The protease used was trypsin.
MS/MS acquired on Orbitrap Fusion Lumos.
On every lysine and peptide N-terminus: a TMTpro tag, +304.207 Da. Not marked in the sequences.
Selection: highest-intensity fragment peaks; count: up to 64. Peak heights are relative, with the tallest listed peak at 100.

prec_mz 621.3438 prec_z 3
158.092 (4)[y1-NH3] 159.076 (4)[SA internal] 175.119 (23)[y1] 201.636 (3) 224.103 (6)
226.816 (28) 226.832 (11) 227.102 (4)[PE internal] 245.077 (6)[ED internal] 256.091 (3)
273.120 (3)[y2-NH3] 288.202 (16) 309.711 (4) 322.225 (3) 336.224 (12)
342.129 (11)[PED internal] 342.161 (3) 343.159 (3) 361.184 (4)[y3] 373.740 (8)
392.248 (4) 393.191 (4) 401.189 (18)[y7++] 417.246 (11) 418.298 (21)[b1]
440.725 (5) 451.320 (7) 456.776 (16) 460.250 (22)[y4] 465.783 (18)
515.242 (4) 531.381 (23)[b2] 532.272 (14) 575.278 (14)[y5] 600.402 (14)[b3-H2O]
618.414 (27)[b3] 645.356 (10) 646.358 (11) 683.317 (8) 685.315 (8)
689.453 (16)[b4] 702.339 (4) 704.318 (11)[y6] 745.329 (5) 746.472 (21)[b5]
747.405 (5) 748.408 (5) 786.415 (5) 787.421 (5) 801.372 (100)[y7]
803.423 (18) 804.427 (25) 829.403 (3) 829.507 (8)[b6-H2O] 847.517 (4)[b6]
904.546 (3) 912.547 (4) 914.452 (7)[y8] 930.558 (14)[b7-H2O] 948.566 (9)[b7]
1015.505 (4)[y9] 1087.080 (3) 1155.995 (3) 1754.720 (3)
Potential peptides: {"LISAGTTLPEDVADR": "99%"}
Modifications: only the fixed ones; Calculated monoisotopic mass: 1861.0117 Da; Precursor mass error: -1.2 ppm; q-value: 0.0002